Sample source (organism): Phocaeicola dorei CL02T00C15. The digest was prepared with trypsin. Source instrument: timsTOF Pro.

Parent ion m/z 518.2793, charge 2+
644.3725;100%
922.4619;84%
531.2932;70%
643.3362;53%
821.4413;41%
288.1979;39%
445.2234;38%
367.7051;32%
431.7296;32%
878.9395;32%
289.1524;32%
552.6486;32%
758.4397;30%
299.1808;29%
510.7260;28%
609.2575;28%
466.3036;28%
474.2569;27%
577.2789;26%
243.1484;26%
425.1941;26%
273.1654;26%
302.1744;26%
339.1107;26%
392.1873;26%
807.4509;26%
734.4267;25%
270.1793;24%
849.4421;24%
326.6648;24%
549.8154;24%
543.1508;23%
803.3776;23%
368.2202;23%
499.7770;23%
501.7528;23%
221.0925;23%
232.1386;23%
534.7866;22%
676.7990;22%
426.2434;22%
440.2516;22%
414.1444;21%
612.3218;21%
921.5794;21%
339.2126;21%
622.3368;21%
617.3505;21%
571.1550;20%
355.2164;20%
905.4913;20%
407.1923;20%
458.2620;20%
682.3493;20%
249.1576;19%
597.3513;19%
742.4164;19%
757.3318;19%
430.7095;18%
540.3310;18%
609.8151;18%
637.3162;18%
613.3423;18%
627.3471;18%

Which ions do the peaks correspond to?
288.1979 is y(2) +LR, 531.2932 is y(4) +NE, 644.3725 is y(5) +L, 807.4509 is y(6) +Y, 922.4619 is y(7) +D, 392.1873 is b(3) +LDY, 627.3471 is y(5)-NH3

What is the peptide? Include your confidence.
LDYLNELR (confidence 99%)

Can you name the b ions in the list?
b3.

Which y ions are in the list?
y2, y4, y5, y6 and y7.

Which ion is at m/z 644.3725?
The identity of the m/z 644.3725 peak is y(5): the last 5 residues (LNELR), charge 1+.